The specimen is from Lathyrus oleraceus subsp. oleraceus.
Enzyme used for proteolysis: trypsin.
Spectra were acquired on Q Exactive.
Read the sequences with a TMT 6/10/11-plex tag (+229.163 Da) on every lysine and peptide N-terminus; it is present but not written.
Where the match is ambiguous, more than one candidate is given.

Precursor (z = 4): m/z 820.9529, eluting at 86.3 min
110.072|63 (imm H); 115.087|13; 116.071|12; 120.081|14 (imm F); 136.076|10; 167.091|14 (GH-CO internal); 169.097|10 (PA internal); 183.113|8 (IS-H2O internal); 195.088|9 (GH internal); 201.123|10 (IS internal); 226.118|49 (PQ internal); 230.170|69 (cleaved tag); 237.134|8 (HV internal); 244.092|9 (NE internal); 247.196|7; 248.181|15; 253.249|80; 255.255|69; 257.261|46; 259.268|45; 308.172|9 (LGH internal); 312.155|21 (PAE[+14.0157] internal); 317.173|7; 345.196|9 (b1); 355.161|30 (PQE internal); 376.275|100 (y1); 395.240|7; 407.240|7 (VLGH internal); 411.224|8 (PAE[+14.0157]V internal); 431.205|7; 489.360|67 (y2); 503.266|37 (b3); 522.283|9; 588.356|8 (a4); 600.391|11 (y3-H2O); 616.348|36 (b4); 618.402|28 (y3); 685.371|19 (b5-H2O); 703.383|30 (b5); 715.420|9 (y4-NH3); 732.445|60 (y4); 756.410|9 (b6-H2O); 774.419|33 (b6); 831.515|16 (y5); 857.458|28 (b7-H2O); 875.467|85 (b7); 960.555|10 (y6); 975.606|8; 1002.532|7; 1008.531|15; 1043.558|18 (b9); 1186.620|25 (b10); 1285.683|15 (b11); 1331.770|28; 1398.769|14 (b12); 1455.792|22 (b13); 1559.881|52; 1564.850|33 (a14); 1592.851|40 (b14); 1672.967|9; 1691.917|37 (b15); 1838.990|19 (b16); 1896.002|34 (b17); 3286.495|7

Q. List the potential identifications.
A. DSAISATPAE[+14.0157]VLGHVFGLSPQEVNELK
Probability correct: 90%
Not ruled out: nothing close

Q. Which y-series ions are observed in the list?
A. y1, y2, y3, y4, y5 and y6.

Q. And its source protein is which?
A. Cupin type-1 domain-containing protein (KIW84_032049, A0A9D4XTC5, Pisum sativum), residues 517 to 543.